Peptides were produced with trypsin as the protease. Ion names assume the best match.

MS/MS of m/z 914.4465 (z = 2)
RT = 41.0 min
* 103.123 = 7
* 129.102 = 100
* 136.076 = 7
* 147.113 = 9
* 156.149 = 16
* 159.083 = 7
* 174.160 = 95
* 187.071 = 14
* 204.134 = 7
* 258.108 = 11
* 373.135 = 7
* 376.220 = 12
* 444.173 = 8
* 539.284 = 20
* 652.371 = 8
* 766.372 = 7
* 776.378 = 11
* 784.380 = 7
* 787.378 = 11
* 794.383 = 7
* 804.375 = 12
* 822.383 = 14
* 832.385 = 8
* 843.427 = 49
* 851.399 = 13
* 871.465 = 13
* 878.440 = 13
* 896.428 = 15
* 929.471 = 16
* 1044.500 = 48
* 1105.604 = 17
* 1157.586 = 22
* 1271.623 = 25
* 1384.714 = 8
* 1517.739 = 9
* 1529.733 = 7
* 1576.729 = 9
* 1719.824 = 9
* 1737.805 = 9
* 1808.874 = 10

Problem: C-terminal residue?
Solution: Lysine, i.e. K.

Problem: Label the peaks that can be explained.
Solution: 147.113 (y1); 204.134 (y2); 376.220 (y4); 539.284 (y5); 652.371 (y6); 929.471 (y9); 1044.500 (y10); 1157.586 (y11); 1271.623 (y12); 1384.714 (y13); 187.071 (b2); 258.108 (b3); 373.135 (b4); 444.173 (b5); 784.380 (b8); 129.102 (y1-H2O); 766.372 (b8-H2O); 136.076 (imm Y)

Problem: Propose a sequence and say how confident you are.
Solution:
1) GEADALNLDGGYIYTAGK, probability 90%

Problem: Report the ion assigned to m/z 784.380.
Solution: That's b8 at m/z 784.380, in other words the first 8 residues (GEADALNL), charge 1+.

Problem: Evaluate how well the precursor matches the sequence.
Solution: By calculation the m/z is 914.4416, which means an error of +5.4 ppm.

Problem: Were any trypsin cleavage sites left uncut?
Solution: None.